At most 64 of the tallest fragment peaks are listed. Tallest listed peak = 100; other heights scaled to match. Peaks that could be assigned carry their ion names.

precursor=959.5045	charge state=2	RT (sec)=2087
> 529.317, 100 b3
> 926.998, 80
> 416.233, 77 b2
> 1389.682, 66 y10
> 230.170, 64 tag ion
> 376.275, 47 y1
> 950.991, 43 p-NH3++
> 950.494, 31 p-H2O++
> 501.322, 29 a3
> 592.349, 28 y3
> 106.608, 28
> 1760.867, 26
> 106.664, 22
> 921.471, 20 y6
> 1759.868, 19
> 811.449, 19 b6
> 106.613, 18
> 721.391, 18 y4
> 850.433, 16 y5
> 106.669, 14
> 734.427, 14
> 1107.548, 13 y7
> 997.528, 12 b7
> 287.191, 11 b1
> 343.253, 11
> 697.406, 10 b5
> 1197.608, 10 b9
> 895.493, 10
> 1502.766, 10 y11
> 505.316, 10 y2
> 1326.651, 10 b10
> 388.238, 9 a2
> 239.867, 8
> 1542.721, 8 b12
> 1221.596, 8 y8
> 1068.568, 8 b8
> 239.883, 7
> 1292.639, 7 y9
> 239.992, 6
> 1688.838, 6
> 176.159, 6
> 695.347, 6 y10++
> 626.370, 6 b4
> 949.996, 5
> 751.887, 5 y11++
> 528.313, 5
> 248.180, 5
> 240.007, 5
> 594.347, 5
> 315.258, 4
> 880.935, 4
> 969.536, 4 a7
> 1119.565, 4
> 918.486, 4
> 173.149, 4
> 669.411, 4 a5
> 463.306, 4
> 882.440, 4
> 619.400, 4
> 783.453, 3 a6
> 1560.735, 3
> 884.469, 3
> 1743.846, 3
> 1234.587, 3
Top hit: [TMT6plex]-GELPANWAEESEK[TMT6plex]
ID confidence: very high
Intensity explained: 67% | Protein: Transketolase (tkt, A0ABX6NI42) | Residues: 334-346 | Measured neutral mass: 1916.994 Da

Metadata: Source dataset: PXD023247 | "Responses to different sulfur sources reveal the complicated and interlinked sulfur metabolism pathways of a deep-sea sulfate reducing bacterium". The analysed material came from Oceanidesulfovibrio marinus. The sample: run type: fraction series; strain: CS1; material: cells. Proteins were cut into peptides with trypsin. Precursors were fragmented using HCD; instrument: Q Exactive Plus.